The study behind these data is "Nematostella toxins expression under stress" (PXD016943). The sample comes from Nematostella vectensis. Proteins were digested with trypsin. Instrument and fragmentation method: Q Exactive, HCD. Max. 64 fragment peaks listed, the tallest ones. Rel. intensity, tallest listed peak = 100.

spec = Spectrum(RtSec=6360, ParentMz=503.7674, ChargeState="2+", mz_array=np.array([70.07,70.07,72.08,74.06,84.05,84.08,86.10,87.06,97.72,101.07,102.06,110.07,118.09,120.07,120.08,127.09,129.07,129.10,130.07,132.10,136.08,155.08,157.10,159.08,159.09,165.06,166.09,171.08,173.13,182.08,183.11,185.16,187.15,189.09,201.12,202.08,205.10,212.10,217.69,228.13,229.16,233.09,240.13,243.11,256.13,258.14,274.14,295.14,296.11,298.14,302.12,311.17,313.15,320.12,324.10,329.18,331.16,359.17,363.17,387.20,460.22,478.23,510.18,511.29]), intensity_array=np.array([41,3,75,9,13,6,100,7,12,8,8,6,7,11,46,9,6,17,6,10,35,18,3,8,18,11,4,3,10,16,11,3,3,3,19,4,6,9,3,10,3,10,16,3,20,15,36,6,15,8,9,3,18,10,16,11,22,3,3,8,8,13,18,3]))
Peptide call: AGVTSIFGPGT
P(correct): 99%
Runners-up: -
Formula: C45H71N11O15
Calculated mass: 1005.5131 Da
Precursor mass error: +7.1 ppm
Backbone bonds with an ion: 7 of 10
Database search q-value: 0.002
Specificity: one end was not made by the enzyme
Residues whose order the peaks leave open: A1-G2, S5-I6, P9-G10
Peak assignments: 70.07 is imm(P); 72.08 is imm(V); 74.06 is imm(T); 86.10 is imm(L/I); 101.07 is a2; 102.06 is y1-H2O; 120.07 is y1; 120.08 is imm(F); 127.09 is int. GP-CO; 129.07 is b2; 129.10 is int. GV-CO; 155.08 is int. GP; 157.10 is int. GV; 159.08 is y2-H2O; 171.08 is int. TS-H2O; 173.13 is int. VT-CO; 183.11 is int. VT-H2O; 189.09 is int. TS; 201.12 is int. VT; 205.10 is int. FG; 212.10 is int. GPG; 228.13 is b3; 240.13 is int. GVT-H2O; 256.13 is y3-H2O; 258.14 is int. GVT; 274.14 is y3; 311.17 is b4-H2O; 313.15 is y4-H2O; 329.18 is b4; 331.16 is y4; 359.17 is int. FGPG; 460.22 is y5-H2O; 478.23 is y5; 511.29 is b6-H2O